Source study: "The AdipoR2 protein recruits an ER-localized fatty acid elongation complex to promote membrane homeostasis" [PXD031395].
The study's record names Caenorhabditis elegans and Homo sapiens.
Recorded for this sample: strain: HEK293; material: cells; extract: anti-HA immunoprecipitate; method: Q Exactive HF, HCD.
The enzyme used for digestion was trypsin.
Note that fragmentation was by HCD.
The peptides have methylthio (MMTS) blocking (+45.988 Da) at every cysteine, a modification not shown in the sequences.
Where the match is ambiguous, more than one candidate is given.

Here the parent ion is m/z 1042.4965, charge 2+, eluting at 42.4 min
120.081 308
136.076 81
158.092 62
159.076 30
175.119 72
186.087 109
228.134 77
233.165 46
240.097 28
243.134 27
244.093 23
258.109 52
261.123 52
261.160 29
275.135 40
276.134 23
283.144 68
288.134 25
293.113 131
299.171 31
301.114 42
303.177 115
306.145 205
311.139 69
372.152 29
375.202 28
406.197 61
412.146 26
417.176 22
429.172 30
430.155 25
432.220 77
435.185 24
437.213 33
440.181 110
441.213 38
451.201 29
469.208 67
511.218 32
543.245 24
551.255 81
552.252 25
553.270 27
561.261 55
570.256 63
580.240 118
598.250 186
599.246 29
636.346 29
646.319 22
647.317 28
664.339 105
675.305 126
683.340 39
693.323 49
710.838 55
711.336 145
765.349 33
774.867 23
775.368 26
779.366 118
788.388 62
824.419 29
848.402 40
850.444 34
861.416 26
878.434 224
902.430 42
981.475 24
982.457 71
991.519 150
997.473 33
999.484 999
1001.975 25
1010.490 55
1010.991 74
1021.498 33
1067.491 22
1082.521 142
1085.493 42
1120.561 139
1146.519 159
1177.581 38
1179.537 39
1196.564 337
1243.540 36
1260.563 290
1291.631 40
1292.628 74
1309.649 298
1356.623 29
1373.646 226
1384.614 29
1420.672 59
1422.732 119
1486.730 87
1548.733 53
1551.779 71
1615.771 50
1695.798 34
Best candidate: SAFYEILNM[Oxidation]PNLNEEQR
Match confidence: 99%
PTMs: oxidation on M9
Monoisotopic mass: 2082.9681 Da
Intensity explained: 72%
Bond coverage: 15 of 16
Protein: Immunoglobulin G-binding protein A (spa, P38507)
Position in protein: 106-122
Organism: Staphylococcus aureus
Measured neutral mass: 2082.978 Da
Specificity: one end was not made by the enzyme
Annotation:
ion	m/z
y1	175.119
y2	303.177
y3	432.220
y4	561.261
y5	675.305
y6	788.388
y7	902.430
y8	999.484
y9	1146.519
y10	1260.563
y11	1373.646
y12	1486.730
y13	1615.771
b2	159.076
b3	306.145
b4	469.208
b5	598.250
b6	711.336
b7	824.419
b9	1085.493
y1-NH3	158.092
y8-H2O	981.475
y8-NH3	982.457
y9-CH4SO	1082.521
y10-CH4SO	1196.564
y10-NH3	1243.540
y11-CH4SO	1309.649
y11-NH3	1356.623
y12-CH4SO	1422.732
y13-CH4SO	1551.779
b3-H2O	288.134
b4-H2O	451.201
b5-H2O	580.240
b6-H2O	693.323
b9-CH4SO	1021.498
b9-H2O	1067.491
a4	441.213
a5	570.256
a6	683.340
precursor-CH4SO 2+	1010.490
LN internal	228.134
EQ-H2O internal	240.097
EI internal	243.134
NE internal	244.093
EQ internal	258.109
FY-CO internal	283.144
YE internal	293.113
FY internal	311.139
YEI internal	406.197
FYE internal	440.181
AFYE internal	511.218
immonium F	120.081
immonium Y	136.076
precursor-CH4SO 2+ 13C	1010.991